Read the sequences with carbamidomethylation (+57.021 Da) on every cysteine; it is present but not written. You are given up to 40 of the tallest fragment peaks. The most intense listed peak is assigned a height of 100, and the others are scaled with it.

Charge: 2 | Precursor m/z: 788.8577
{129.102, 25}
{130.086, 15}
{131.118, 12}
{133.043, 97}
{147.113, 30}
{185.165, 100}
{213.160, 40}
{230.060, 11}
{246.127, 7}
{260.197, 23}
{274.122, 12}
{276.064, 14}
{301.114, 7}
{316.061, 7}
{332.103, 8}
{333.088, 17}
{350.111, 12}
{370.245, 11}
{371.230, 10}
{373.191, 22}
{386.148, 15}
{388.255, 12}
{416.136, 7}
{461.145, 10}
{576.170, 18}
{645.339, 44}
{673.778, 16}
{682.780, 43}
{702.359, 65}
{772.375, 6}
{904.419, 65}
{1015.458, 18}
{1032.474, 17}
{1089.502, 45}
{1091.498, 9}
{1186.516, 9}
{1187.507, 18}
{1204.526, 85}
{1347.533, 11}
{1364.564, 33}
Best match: VLCN(deam)GQDSGPCQLK
Posterior probability: 0.99
Molecular formula: C63H105N19O24S2
Theoretical neutral mass: 1575.7021 Da
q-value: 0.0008
Protein match: MD-2-related lipid-recognition domain-containing protein (DPMN_088796, A0A9D4QY75)
Protein positions: 36-49
Residues whose order the peaks leave open: V1-L2, D7-S8, P10-C11
Peak labels:
y1-H2O: 129.10
y1-NH3: 130.09
Imm-C(cam): 133.04
y1: 147.11
a2: 185.17
b2: 213.16
int LC-CO: 246.13
y2: 260.20
int LC: 274.12
int CN(deam): 276.06
int N(deam)GQ: 301.11
int CN(deam)G: 333.09
y3-H2O: 370.25
y3-NH3: 371.23
b3: 373.19
int PCQ: 386.15
y3: 388.26
int CN(deam)GQ: 461.15
y5: 645.34
y12-H2O++: 673.78
y12++: 682.78
y6: 702.36
y8: 904.42
y9-NH3: 1015.46
y9: 1032.47
y10: 1089.50
y11-H2O: 1186.52
y11-NH3: 1187.51
y11: 1204.53
y12-NH3: 1347.53
y12: 1364.56

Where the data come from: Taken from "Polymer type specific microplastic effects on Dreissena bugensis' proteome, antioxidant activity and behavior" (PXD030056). Taxonomy: Dreissena rostriformis bugensis. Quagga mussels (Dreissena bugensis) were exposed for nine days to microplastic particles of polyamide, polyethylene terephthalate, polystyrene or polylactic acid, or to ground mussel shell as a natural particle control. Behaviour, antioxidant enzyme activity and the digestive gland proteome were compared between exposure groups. Sample conditions: material: digestive gland. The proteins had been digested by trypsin. These spectra were measured on Q Exactive HF-X.